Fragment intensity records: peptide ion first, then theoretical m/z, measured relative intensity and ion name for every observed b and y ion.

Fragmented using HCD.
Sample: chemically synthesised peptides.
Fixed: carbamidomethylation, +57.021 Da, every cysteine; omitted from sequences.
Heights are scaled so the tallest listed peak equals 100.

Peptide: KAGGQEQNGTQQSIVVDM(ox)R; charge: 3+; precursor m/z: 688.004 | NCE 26
322.154 22 y2
437.181 19 y3
442.241 6 b5
482.250 8 y8(2+)
486.231 8 b10(2+)
536.250 47 y4
546.279 3 y9(2+)
550.260 8 b11(2+)
614.289 17 b12(2+)
635.318 100 y5
657.805 25 b13(2+)
682.335 44 y12(2+)
699.342 11 b7
714.347 8 b14(2+)
748.402 33 y6
763.882 6 b15(2+)
813.385 8 b8
835.434 50 y7
870.406 8 b9
963.493 25 y8
971.454 19 b10
1091.551 6 y9
1099.513 14 b11

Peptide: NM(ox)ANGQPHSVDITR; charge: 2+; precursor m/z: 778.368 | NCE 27
175.119 5 y1
262.086 19 b2
333.123 7 b3
389.251 14 y3
447.166 7 b4
504.187 6 b5
504.278 10 y4
603.346 6 y5
612.310 6 y11(2+)
632.246 11 b6
647.829 11 y12(2+)
690.378 19 y6
721.346 6 y13(2+)
827.437 6 y7
866.357 5 b8
924.490 100 y8
1109.570 16 y10
1167.485 6 b11
1223.613 13 y11
1294.650 23 y12

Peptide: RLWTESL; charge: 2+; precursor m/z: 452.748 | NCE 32
132.102 48 y1
219.134 47 y2
270.192 8 b2
456.272 18 b3
557.319 27 b4
686.362 100 b5
773.394 38 b6

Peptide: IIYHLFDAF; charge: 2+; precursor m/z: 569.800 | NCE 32
166.086 100 y1
227.175 10 b2
237.123 17 y2
451.742 3 b7(2+)
527.298 33 b4
640.382 25 b5
749.362 3 y6
787.450 7 b6
902.477 44 b7
912.425 10 y7
973.514 15 b8
1025.509 4 y8

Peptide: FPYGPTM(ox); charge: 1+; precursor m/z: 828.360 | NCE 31
166.053 22 y1
245.128 55 b2
364.154 78 y3
408.192 24 b3
421.175 100 y4
465.213 33 b4
584.238 27 y5
681.291 55 y6